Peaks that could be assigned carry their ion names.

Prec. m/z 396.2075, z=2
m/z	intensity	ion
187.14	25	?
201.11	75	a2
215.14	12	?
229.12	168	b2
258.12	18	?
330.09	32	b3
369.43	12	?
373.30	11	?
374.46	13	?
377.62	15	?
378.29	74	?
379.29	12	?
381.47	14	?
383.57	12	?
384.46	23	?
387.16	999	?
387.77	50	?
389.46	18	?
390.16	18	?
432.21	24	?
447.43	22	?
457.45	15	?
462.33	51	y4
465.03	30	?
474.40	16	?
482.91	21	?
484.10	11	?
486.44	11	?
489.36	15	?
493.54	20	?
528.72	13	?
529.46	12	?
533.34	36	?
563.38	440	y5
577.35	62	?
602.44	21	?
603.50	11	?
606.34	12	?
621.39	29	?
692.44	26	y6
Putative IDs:
* VETGVMR (prob. 98%)
Modified residues: none | Theoretical neutral mass: 790.4007 Da | Mass error: -0.3 ppm | Cleavages seen: 3 of 6 | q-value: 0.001 | Observed mass: 790.400 Da

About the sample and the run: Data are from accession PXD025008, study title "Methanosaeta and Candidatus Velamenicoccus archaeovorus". Recorded for this sample: run type: fraction series; organism: Methanosaeta and Candidatus Velamenicoccus archaeovorus (enrichment culture); material: cells; medium: methanogenic medium with limonene as carbon source; fraction: gel slice 10. Protein cleavage by trypsin. Acquired on LTQ Orbitrap Velos with CID. Fragments were measured at unit resolution, so match them within 0.5 m/z.